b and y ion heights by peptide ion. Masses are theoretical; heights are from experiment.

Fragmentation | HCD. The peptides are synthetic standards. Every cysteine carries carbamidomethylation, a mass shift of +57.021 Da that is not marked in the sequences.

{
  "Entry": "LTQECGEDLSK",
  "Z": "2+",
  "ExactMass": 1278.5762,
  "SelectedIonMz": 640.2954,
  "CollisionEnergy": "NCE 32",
  "m_z": [147.113, 215.139, 234.145, 343.198, 347.229, 404.679, 462.256, 472.240, 533.229, 583.753, 591.298, 632.271, 648.320, 808.351, 933.362, 937.393, 1065.452, 1166.499],
  "rel": [19, 44, 47, 6, 30, 22, 34, 9, 14, 16, 10, 2, 72, 90, 3, 100, 42, 22],
  "annotation": ["y1", "b2", "y2", "b3", "y3", "y7 2+", "y4", "b4", "y9 2+", "y10 2+", "y5", "b5", "y6", "y7", "b8", "y8", "y9", "y10"]
}

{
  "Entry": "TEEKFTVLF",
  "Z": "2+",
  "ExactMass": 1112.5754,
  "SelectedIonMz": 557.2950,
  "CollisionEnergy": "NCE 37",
  "m_z": [166.086, 231.098, 279.170, 360.140, 488.235, 635.304, 736.351, 754.450, 835.420, 883.492],
  "rel": [100, 5, 16, 3, 4, 9, 7, 4, 8, 22],
  "annotation": ["y1", "b2", "y2", "b3", "b4", "b5", "b6", "y6", "b7", "y7"]
}

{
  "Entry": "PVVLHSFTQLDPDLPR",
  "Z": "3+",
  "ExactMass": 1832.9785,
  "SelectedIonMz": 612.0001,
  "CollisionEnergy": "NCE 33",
  "m_z": [175.119, 197.128, 272.172, 273.674, 296.197, 299.171, 317.190, 385.256, 441.248, 500.283, 505.277, 546.340, 597.336, 619.332, 633.372, 712.362, 713.360, 780.440, 819.436, 825.446, 881.488, 953.505, 1009.547, 1054.553],
  "rel": [9, 24, 15, 3, 7, 27, 7, 34, 6, 12, 10, 5, 100, 8, 3, 25, 13, 6, 4, 13, 7, 6, 8, 7],
  "annotation": ["y1", "b2", "y2", "b5 2+", "b3", "y5 2+", "b6 2+", "y3", "b8 2+", "y4", "b9 2+", "b5", "y5", "b11 2+", "b6", "y6", "y12 2+", "b7", "y14 2+", "y7", "b8", "y8", "b9", "y9"]
}

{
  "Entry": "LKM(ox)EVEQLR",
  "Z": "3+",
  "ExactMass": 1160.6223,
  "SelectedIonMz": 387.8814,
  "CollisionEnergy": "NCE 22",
  "m_z": [175.119, 195.114, 208.634, 242.186, 259.636, 273.156, 288.203, 309.170, 322.690, 373.691, 389.222, 416.262, 437.721, 460.729, 494.263, 518.264, 524.776, 545.304, 617.333, 644.373, 746.375, 773.415, 874.434, 920.451],
  "rel": [19, 1, 4, 5, 8, 3, 34, 15, 3, 11, 3, 83, 2, 8, 1, 27, 53, 100, 14, 5, 3, 2, 1, 2],
  "annotation": ["y1", "b3 2+", "y3 2+", "b2", "b4 2+", "y4 2+", "y2", "b5 2+", "y5 2+", "b6 2+", "b3", "y3", "b7 2+", "y7 2+", "b8 2+", "b4", "y8 2+", "y4", "b5", "y5", "b6", "y6", "b7", "y7"]
}

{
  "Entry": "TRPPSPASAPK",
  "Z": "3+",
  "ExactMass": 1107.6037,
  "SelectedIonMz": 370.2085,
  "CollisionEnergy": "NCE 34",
  "m_z": [147.113, 178.108, 226.634, 244.166, 258.156, 270.150, 285.666, 315.203, 318.677, 354.195, 355.209, 397.711, 402.235, 433.230, 473.272, 539.294, 570.325, 707.383, 754.409, 794.416, 865.453],
  "rel": [19, 3, 4, 100, 5, 15, 5, 10, 9, 16, 10, 15, 15, 3, 13, 43, 8, 12, 5, 14, 4],
  "annotation": ["y1", "b3 2+", "b4 2+", "y2", "b2", "b5 2+", "y6 2+", "y3", "b6 2+", "b7 2+", "b3", "b8 2+", "y4", "b9 2+", "y5", "b5", "y6", "b7", "y8", "b8", "b9"]
}